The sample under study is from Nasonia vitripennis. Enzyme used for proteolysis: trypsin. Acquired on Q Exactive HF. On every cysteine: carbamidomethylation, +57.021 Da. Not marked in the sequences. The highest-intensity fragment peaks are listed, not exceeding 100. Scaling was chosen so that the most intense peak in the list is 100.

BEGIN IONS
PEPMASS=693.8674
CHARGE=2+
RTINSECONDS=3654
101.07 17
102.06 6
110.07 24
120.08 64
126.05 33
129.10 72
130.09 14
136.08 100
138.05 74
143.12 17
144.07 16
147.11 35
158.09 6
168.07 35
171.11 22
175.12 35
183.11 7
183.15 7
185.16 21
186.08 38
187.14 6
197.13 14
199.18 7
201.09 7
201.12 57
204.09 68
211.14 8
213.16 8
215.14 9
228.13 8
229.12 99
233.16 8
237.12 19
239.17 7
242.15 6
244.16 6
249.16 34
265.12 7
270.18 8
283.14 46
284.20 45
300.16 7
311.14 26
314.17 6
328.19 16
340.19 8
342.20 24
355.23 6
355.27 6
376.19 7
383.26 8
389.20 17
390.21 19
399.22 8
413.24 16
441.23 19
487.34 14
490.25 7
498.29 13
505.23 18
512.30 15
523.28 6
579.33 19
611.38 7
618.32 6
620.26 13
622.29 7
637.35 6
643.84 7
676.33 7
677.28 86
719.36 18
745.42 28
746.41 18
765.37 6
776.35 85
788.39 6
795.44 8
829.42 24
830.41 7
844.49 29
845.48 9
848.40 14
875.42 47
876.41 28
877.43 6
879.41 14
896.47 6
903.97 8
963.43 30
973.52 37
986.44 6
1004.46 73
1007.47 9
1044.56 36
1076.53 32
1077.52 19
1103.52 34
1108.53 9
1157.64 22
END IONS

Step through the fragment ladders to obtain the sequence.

At charge 2+, a precursor m/z of 693.8674 gives a neutral mass of 1385.720 Da.

y ions, from the C-terminus, starting at water plus a proton (19.018):
y1 175.12: +156.10 = R
y? 390.21: +215.09 = maybe N + T, or Q + S; order not shown
y? 505.23: +115.02 = D
y? 620.26: +115.03 = D
y? 677.28: +57.02 = G
y? 776.35: +99.07 = V
y? 875.42: +99.07 = V
y? 1004.46: +129.04 = E
y? 1103.52: +99.06 = V
Beyond the last y ion, up to the whole peptide (MH+): 283.21 = an unresolved gap

b ions in order from the N-terminus, measured from a proton (1.007):
b2 171.11: +170.10 = maybe A + V, or G + L/I; order not shown
b3 284.20: +113.09 = L/I
b4 383.26: +99.06 = V
b5 512.30: +129.04 = E
b6 611.38: +99.08 = V

Combined: <170.10>LVEVVGDD<215.09>R. These steps give only the mass of each gap. L is written for L/I.

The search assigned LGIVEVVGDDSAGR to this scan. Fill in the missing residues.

170.10 = LG (calculated 170.106)
215.09 = SAG (calculated 215.091)
Calculated mass 1385.715 Da; observed 1385.720 Da.

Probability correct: 99%
Assigned peaks: y7 = 677.28; y8 = 776.35; y10 = 1004.46; y9 = 875.42; b3 = 284.20; y1 = 175.12; y11 = 1103.52; internal IVE = 342.20; b2 = 171.11; y4 = 390.21; y5 = 505.23; a2 = 143.12; internal VEV = 328.19; b5 = 512.30; y6 = 620.26; internal GIV = 270.18; b4 = 383.26; internal GIVE = 399.22; b6 = 611.38; imm. E = 102.06; y1-NH3 = 158.09; y10-H2O = 986.44; a4 = 355.27